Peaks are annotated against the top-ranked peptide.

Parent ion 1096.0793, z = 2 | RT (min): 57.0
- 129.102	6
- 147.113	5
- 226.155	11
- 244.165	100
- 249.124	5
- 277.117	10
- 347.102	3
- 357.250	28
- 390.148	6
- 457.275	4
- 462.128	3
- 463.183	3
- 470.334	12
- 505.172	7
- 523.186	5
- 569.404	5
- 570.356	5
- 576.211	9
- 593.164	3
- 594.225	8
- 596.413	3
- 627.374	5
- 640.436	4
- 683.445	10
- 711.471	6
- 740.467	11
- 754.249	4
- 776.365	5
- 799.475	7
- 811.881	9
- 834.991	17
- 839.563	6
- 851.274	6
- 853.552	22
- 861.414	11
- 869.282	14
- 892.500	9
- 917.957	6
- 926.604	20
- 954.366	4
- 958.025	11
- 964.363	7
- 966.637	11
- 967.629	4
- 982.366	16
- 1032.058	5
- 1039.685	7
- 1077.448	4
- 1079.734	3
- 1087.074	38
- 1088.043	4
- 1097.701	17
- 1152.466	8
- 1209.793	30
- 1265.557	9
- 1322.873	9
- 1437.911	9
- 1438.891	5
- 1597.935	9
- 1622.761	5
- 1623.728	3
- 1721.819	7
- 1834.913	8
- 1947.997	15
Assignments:
* 147.113 = y1
* 244.165 = y2
* 357.250 = y3
* 470.334 = y4
* 569.404 = y5
* 640.436 = y6
* 711.471 = y7
* 839.563 = y8
* 926.604 = y9
* 1039.685 = y10
* 1209.793 = y12
* 1322.873 = y13
* 1437.911 = y14
* 1597.935 = y15
* 799.475 = y15^2+
* 834.991 = y16^2+
* 892.500 = y17^2+
* 958.025 = y18^2+
* 277.117 = b2
* 523.186 = b4
* 594.225 = b5
* 754.249 = b6
* 869.282 = b7
* 982.366 = b8
* 1152.466 = b10
* 1265.557 = b11
* 776.365 = b14^2+
* 1622.761 = b15
* 811.881 = b15^2+
* 1721.819 = b16
* 861.414 = b16^2+
* 1834.913 = b17
* 917.957 = b17^2+
* 1947.997 = b18
* 129.102 = y1-H2O
* 226.155 = y2-H2O
* 390.148 = b3-H2O
* 505.172 = b4-H2O
* 576.211 = b5-H2O
* 851.274 = b7-H2O
* 964.363 = b8-H2O
* 1077.448 = b9-H2O
* 249.124 = a2
* 954.366 = a8
* 1087.074 = precursor-H2O^2+
* 347.102 = internal DAC[Carbamidomethyl]
* 462.128 = internal DAC[Carbamidomethyl]D
First choice: EFMDAC[Carbamidomethyl]DILGLSKAAVILPK
Confidence: 99%
Alternatives: -
Formula: C98H163N23O29S2 | Mass error: +0.5 ppm | Share of listed intensity explained: 82% | Bonds covered: 17 of 19 | Residues whose order the peaks leave open: E1-F2, L9-G10

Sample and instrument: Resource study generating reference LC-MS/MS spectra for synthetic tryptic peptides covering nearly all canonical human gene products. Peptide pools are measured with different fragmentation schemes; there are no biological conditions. Conditions of this sample: run type: standard. Fragmentation type: HCD. Sample: chemically synthesised peptides.